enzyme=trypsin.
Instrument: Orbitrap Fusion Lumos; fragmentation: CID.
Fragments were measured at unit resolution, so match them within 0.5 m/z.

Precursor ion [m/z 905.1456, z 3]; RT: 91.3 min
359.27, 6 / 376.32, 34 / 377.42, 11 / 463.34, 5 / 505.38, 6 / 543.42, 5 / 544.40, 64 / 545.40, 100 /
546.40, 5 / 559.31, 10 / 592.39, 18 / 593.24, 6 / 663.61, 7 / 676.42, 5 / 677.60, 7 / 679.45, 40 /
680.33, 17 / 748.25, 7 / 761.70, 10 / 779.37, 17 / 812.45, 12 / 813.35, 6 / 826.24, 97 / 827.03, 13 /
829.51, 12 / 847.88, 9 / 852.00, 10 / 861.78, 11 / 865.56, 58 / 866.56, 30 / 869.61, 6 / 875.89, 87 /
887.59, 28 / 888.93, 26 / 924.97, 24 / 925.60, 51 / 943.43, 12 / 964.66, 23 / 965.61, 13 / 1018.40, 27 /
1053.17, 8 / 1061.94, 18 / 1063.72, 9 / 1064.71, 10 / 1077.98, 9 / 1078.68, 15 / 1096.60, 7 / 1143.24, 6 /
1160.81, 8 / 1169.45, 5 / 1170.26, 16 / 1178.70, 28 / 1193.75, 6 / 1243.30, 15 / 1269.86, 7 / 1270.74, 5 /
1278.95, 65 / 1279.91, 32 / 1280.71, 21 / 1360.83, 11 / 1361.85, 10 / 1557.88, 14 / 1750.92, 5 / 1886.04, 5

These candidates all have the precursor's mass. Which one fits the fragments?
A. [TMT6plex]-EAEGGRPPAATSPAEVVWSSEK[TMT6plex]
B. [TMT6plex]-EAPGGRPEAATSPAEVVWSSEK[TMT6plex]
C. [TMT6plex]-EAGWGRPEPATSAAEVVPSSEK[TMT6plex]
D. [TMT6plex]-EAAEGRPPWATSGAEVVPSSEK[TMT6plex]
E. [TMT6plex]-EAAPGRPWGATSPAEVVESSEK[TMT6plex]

A, namely [TMT6plex]-EAEGGRPPAATSPAEVVWSSEK[TMT6plex]. b and y ions that find a matching peak: 22 for A, 17 for B, 11 for C, 10 for D and 8 for E.

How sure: firm, 99%
What each peak is:
* 376.32 = y1
* 377.42 = y1 iso1
* 505.38 = y2
* 559.31 = b3
* 592.39 = y3
* 593.24 = y3 iso1
* 677.60 = b12++
* 679.45 = y4
* 680.33 = y4 iso1
* 761.70 = b14++
* 812.45 = b6-NH3
* 813.35 = b6-NH3 iso1
* 826.24 = b15++
* 829.51 = b6
* 865.56 = y5
* 866.56 = y5 iso1
* 875.89 = b16++
* 924.97 = b17++
* 943.43 = y16++
* 964.66 = y6
* 965.61 = y6 iso1
* 1018.40 = b18++
* 1061.94 = b19++
* 1063.72 = y7
* 1077.98 = y19++
* 1160.81 = b21-H2O++
* 1360.83 = y10
* 1361.85 = y10 iso1